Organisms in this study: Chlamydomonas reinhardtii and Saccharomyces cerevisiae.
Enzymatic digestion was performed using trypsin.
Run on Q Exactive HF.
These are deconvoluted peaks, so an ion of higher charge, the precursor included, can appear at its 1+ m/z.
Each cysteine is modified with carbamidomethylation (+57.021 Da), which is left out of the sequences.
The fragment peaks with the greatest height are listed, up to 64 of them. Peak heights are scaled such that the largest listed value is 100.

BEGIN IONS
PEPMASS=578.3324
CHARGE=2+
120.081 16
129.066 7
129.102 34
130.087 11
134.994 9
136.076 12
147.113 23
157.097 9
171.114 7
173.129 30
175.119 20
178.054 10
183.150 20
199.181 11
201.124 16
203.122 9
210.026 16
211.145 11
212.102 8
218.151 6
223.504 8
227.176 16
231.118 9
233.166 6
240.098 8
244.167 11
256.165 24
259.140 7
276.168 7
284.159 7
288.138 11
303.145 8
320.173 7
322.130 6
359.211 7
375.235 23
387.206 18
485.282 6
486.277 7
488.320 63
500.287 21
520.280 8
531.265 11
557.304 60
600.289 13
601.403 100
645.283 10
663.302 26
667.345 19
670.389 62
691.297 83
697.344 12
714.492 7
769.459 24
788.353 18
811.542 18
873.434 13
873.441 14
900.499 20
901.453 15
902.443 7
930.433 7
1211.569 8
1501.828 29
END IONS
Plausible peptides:
#1 VGVMVLGPAGAGK (99%)
Theoretical neutral mass: 1154.6482 Da | Error: +1.8 ppm | Explained intensity: 29% | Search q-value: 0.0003 | Protein: GPN-loop GTPase 3 (GPN3, Q06543)
Peak assignments: y1 +K at 147.113, y6 at 500.287, y7 +G at 557.304, y8 +L at 670.389, y9 +V at 769.459, y10 +M at 900.499, b2 +VG at 157.097, b3 +V at 256.165, b4 +M at 387.206, b5 +V at 486.277, y1-NH3 at 130.087, y12-NH3++ at 520.280, a2 at 129.102, a4 at 359.211, GVM internal at 288.138